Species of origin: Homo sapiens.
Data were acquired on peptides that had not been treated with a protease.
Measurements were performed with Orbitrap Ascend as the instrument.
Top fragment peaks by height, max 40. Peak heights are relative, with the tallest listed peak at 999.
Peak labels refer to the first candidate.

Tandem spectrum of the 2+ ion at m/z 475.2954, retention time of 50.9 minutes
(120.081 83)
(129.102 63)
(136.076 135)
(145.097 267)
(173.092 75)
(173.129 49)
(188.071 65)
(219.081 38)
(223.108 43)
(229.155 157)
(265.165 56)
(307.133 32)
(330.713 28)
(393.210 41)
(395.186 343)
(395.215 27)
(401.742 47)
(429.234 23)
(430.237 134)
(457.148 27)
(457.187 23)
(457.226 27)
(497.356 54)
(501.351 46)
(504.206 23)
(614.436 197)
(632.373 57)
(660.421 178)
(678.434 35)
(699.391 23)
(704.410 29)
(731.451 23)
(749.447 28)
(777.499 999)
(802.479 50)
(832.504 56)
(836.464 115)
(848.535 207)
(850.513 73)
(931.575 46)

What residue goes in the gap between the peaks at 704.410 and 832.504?
Difference 128.094, in line with lysine (K) (residue mass 128.095).

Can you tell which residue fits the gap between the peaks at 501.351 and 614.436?
Gap of 113.085 observed, consistent with residue mass 113.084 for leucine or isoleucine (L/I).

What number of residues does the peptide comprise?
It contains 8 residues.

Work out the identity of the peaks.
136.076: Y immonium, 145.097: a2, 173.092: b2, 229.155: y2-NH3, 497.356: internal IRVK, 501.351: y4, 614.436: y5, 704.410: b6, 777.499: y6, 832.504: b7, 848.535: y7

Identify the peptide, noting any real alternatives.
TAYIRVKV, 0.99

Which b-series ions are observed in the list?
b2, b6 and b7.

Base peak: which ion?
The ion observed at m/z 777.499 is y6. It represents the last 6 residues (YIRVKV), charge 1+.

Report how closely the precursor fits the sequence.
Since the calculated m/z is 475.2951, the error works out to +0.6 ppm.

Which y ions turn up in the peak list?
y4, y5, y6 and y7.